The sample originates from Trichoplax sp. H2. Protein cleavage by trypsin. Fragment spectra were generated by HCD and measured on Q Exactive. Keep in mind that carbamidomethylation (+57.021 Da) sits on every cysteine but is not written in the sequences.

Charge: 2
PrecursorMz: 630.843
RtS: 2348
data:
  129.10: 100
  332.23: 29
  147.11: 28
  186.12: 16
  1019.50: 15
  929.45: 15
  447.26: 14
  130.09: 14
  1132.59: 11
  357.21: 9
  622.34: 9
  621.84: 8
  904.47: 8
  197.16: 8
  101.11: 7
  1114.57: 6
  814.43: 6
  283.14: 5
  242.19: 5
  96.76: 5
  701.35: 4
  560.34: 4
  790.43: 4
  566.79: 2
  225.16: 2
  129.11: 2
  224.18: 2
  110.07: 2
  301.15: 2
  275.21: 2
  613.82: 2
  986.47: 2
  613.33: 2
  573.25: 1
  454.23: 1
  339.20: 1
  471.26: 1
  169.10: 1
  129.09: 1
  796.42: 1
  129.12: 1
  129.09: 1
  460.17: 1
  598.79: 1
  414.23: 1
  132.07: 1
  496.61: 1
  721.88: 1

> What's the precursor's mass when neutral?
(m/z − 1.00728) × 2 = 1259.671 Da.

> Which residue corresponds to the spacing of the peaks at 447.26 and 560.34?
For a gap of 113.08, the match is leucine or isoleucine (L/I), with residue mass 113.08.

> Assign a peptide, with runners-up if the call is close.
{"KLDNTEIN[Deamidated]GKK": "firm, 99%"}

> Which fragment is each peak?
147.11 y1 | 275.21 y2 | 332.23 y3 | 447.26 y4 | 560.34 y5 | 790.43 y7 | 904.47 y8 | 1019.50 y9 | 1132.59 y10 | 566.79 y10++ | 242.19 b2 | 357.21 b3 | 471.26 b4 | 701.35 b6 | 814.43 b7 | 929.45 b8 | 986.47 b9 | 1114.57 b10 | 129.10 y1-H2O | 130.09 y1-NH3 | 224.18 b2-H2O | 225.16 b2-NH3 | 339.20 b3-H2O | 454.23 b4-NH3 | 796.42 b7-H2O | 101.11 a1 | 621.84 p-H2O++ | 622.34 p-NH3++ | 186.12 int. GK | 301.15 int. N[Deamidated]GK | 414.23 int. IN[Deamidated]GK | 460.17 int. DNTE